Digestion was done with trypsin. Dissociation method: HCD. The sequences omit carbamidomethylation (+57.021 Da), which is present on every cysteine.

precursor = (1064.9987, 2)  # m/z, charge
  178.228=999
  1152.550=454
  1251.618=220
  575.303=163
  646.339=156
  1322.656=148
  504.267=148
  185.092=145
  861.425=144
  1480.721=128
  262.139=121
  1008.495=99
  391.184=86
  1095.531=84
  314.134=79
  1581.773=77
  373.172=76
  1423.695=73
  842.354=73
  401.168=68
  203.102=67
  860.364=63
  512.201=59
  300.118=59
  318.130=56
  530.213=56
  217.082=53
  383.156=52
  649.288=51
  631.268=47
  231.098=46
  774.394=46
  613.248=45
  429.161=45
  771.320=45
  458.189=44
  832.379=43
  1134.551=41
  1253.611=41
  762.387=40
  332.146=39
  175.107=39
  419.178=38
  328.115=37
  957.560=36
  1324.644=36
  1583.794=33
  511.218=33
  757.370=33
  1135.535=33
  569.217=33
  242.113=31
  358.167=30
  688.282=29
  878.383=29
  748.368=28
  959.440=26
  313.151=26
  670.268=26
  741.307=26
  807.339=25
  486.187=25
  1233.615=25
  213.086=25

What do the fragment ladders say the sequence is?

The precursor's neutral mass is 2127.983 Da, given m/z 1064.9987 and charge 2+.

The y-ion series, read from the C-terminus, with a start of 19.018 (water plus a proton):
y2 262.139: +243.121 = a gap that may be D + K, or R + S (this step gives no order)
y3 391.184: +129.045 = E
y4 504.267: +113.083 = L/I
y5 575.303: +71.036 = A
y6 646.339: +71.036 = A
y7 774.394: +128.055 = Q
y8 861.425: +87.031 = S
y9 1008.495: +147.070 = F
y10 1095.531: +87.036 = S
y11 1152.550: +57.019 = G
y12 1251.618: +99.068 = V
y13 1322.656: +71.038 = A
y14 1423.695: +101.039 = T
y15 1480.721: +57.026 = G
y16 1581.773: +101.052 = T
What is left from the last y ion to MH+: 547.22 = residues left unassigned

Reading the b ions from the N-terminus, with a proton (1.007) as the start:
b2 203.102: +202.095 = a gap that may be A + M, or T + T (this step gives no order)
b3 332.146: +129.044 = E
b4 419.178: +87.032 = S
b 807.339: +388.161 = residues left unassigned
b 878.383: +71.044 = A

Given the precursor mass, the b ion at 419.178 and the y ion at 1581.773 break bonds that are 129.05 apart: E

Partial sequence: [gap 202.095]ESETGTAVGSFSQAALE[gap 243.121]. I and L are not distinguished.

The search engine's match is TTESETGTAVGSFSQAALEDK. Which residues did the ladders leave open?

- TT: calculated 202.095, observed 202.095
- DK: calculated 243.122, observed 243.121
Whole peptide: calculated 2127.981 Da, measured 2127.983.

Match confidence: near certain
Annotated peaks:
262.139: y2
391.184: y3
504.267: y4
575.303: y5
646.339: y6
774.394: y7
861.425: y8
1008.495: y9
1095.531: y10
1152.550: y11
1251.618: y12
1322.656: y13
1423.695: y14
1480.721: y15
1581.773: y16
203.102: b2
332.146: b3
419.178: b4
807.339: b8
878.383: b9
373.172: y3-H2O
757.370: y7-NH3
1134.551: y11-H2O
1135.535: y11-NH3
1233.615: y12-H2O
185.092: b2-H2O
314.134: b3-H2O
401.168: b4-H2O
530.213: b5-H2O
688.282: b7-H2O
860.364: b9-H2O
959.440: b10-H2O
175.107: a2
213.086: internal TE-H2O
217.082: internal ES
231.098: internal TE
300.118: internal TES-H2O
318.130: internal TES